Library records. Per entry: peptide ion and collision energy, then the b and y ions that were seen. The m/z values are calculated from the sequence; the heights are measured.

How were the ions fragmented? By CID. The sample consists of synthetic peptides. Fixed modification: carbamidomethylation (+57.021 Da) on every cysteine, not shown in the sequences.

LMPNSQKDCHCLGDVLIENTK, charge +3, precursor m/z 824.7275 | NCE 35
{245.132, 2} <b2>
{246.127, 1} <y4(2+)>
{248.160, 1} <y2>
{342.185, 1} <b3>
{359.211, 1} <y6(2+)>
{362.203, 4} <y3>
{400.210, 1} <b7(2+)>
{456.228, 2} <b4>
{466.258, 2} <y8(2+)>
{491.246, 5} <y4>
{543.260, 1} <b5>
{551.311, 2} <y10(2+)>
{604.330, 7} <y5>
{606.268, 2} <b10(2+)>
{631.326, 4} <y11(2+)>
{671.318, 5} <b6>
{699.856, 7} <y12(2+)>
{717.414, 10} <y6>
{742.826, 3} <b12(2+)>
{771.337, 13} <b13(2+)>
{779.871, 41} <y13(2+)>
{799.413, 3} <b7>
{816.483, 21} <y7>
{828.850, 1} <b14(2+)>
{837.385, 3} <y14(2+)>
{878.384, 5} <b15(2+)>
{901.432, 6} <y15(2+)>
{914.440, 13} <b8>
{931.509, 4} <y8>
{934.926, 4} <b16(2+)>
{965.461, 3} <y16(2+)>
{988.531, 15} <y9>
{1008.977, 11} <y17(2+)>
{1055.990, 7} <b18(2+)>
{1065.999, 2} <y18(2+)>
{1074.471, 2} <b9>
{1101.615, 7} <y10>
{1113.011, 3} <b19(2+)>
{1114.525, 100} <y19(2+)>
{1180.046, 2} <y20(2+)>
{1211.530, 2} <b10>
{1261.646, 5} <y11>
{1484.644, 1} <b12>
{1541.666, 1} <b13>
{1558.735, 1} <y13>
{1656.693, 1} <b14>
{1673.762, 1} <y14>

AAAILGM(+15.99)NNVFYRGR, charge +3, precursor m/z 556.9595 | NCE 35
{175.119, 1} <y1>
{214.119, 10} <b3>
{232.140, 1} <y2>
{276.156, 1} <y4(2+)>
{327.203, 19} <b4>
{349.690, 3} <y5(2+)>
{388.242, 1} <y3>
{399.224, 1} <y6(2+)>
{440.287, 24} <b5>
{456.246, 1} <y7(2+)>
{497.308, 3} <b6>
{513.267, 5} <y8(2+)>
{551.305, 1} <y4>
{586.785, 6} <y9(2+)>
{615.296, 100} <y10(2+)>
{644.344, 1} <b7>
{671.838, 97} <y11(2+)>
{698.373, 1} <y5>
{728.380, 38} <y12(2+)>
{747.880, 1} <b14(2+)>
{758.387, 1} <b8>
{763.898, 30} <y13(2+)>
{797.442, 1} <y6>
{799.417, 2} <y14(2+)>
{872.429, 1} <b9>
{911.485, 1} <y7>
{971.498, 1} <b10>
{1025.528, 1} <y8>

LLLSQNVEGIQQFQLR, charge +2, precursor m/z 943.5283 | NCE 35
{288.203, 4} <y2>
{340.259, 1} <b3>
{416.262, 16} <y3>
{427.292, 2} <b4>
{495.280, 1} <y8(2+)>
{555.350, 4} <b5>
{559.801, 1} <y9(2+)>
{563.330, 28} <y4>
{609.336, 1} <y10(2+)>
{666.357, 1} <y11(2+)>
{669.393, 4} <b6>
{691.389, 37} <y5>
{730.386, 2} <y12(2+)>
{768.461, 19} <b7>
{773.902, 13} <y13(2+)>
{819.447, 100} <y6>
{830.444, 20} <y14(2+)>
{886.986, 2} <y15(2+)>
{897.504, 19} <b8>
{932.531, 11} <y7>
{954.525, 6} <b9>
{989.553, 79} <y8>
{1067.609, 33} <b10>
{1118.595, 89} <y9>
{1195.668, 14} <b11>
{1217.664, 21} <y10>
{1323.727, 15} <b12>
{1331.707, 24} <y11>
{1459.765, 6} <y12>
{1470.795, 12} <b13>
{1546.797, 7} <y13>
{1598.854, 8} <b14>
{1659.881, 1} <y14>
{1711.938, 8} <b15>

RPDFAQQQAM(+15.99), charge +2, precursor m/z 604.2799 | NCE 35
{166.053, 1} <y1>
{237.090, 35} <y2>
{254.161, 9} <b2>
{294.150, 1} <b5(2+)>
{358.180, 1} <b6(2+)>
{365.149, 15} <y3>
{369.188, 8} <b3>
{422.209, 4} <b7(2+)>
{486.238, 23} <b8(2+)>
{493.208, 27} <y4>
{516.257, 19} <b4>
{521.757, 100} <b9(2+)>
{587.294, 47} <b5>
{621.266, 10} <y5>
{692.303, 12} <y6>
{715.352, 72} <b6>
{839.372, 6} <y7>
{843.411, 55} <b7>
{954.399, 10} <y8>
{971.469, 73} <b8>
{1042.506, 84} <b9>
{1051.451, 1} <y9>

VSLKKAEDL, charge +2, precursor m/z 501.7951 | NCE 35
{187.108, 9} <b2>
{247.129, 10} <y2>
{300.192, 1} <b3>
{314.213, 1} <b6(2+)>
{352.203, 3} <y6(2+)>
{376.171, 2} <y3>
{378.734, 3} <b7(2+)>
{408.745, 43} <y7(2+)>
{428.287, 4} <b4>
{436.248, 100} <b8(2+)>
{447.209, 1} <y4>
{452.261, 74} <y8(2+)>
{556.382, 4} <b5>
{575.304, 17} <y5>
{627.419, 5} <b6>
{703.398, 22} <y6>
{756.461, 11} <b7>
{816.483, 21} <y7>
{871.488, 4} <b8>
{903.515, 6} <y8>

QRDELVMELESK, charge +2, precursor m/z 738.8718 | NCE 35
{234.145, 35} <y2>
{285.167, 6} <b2>
{363.187, 15} <y3>
{400.194, 13} <b3>
{418.215, 4} <y7(2+)>
{436.718, 4} <b7(2+)>
{476.271, 49} <y4>
{501.240, 9} <b8(2+)>
{529.237, 23} <b4>
{539.278, 3} <y9(2+)>
{596.792, 6} <y10(2+)>
{605.314, 62} <y5>
{622.303, 4} <b10(2+)>
{642.321, 19} <b5>
{665.819, 21} <b11(2+)>
{741.389, 8} <b6>
{835.423, 15} <y7>
{872.429, 34} <b7>
{948.507, 19} <y8>
{1001.472, 75} <b8>
{1077.550, 16} <y9>
{1114.556, 40} <b9>
{1192.577, 17} <y10>
{1243.599, 100} <b10>
{1330.631, 20} <b11>
{1348.678, 8} <y11>

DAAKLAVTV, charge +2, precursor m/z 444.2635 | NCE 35
{118.086, 1} <y1>
{187.071, 18} <b2>
{219.134, 65} <y2>
{258.108, 8} <b3>
{318.202, 22} <y3>
{335.200, 1} <b7(2+)>
{351.231, 1} <y7(2+)>
{385.724, 45} <b8(2+)>
{386.203, 45} <b4>
{389.239, 5} <y4>
{499.287, 7} <b5>
{502.324, 9} <y5>
{570.325, 37} <b6>
{630.419, 18} <y6>
{669.393, 100} <b7>
{701.456, 39} <y7>
{770.441, 61} <b8>
{772.493, 1} <y8>

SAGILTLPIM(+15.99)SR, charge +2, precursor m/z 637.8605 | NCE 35
{216.098, 3} <b3>
{262.151, 1} <y2>
{329.182, 11} <b4>
{366.707, 1} <y6(2+)>
{409.186, 1} <y3>
{417.231, 1} <y7(2+)>
{442.266, 15} <b5>
{473.773, 2} <y8(2+)>
{522.270, 1} <y4>
{530.315, 1} <y9(2+)>
{543.314, 10} <b6>
{558.826, 3} <y10(2+)>
{594.344, 2} <y11(2+)>
{619.323, 100} <y5>
{656.398, 15} <b7>
{732.407, 27} <y6>
{753.451, 1} <b8>
{833.455, 48} <y7>
{866.535, 1} <b9>
{946.539, 38} <y8>
{1013.570, 1} <b10>
{1059.623, 1} <y9>
{1100.602, 1} <b11>
{1116.645, 1} <y10>
{1187.682, 1} <y11>

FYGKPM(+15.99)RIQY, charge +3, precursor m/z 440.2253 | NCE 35
{182.081, 12} <y1>
{248.631, 1} <b4(2+)>
{290.166, 1} <y4(2+)>
{297.158, 1} <b5(2+)>
{310.140, 1} <y2>
{311.139, 11} <b2>
{368.160, 1} <b3>
{412.210, 6} <y6(2+)>
{423.224, 9} <y3>
{448.726, 1} <b7(2+)>
{476.258, 1} <y7(2+)>
{496.255, 3} <b4>
{504.768, 100} <y8(2+)>
{505.268, 54} <b8(2+)>
{569.297, 7} <b9(2+)>
{579.325, 3} <y4>
{586.300, 36} <y9(2+)>
{593.308, 3} <b5>
{726.360, 1} <y5>
{740.344, 1} <b6>
{823.413, 4} <y6>
{896.445, 1} <b7>
{951.508, 1} <y7>
{1008.530, 1} <y8>
{1009.529, 1} <b8>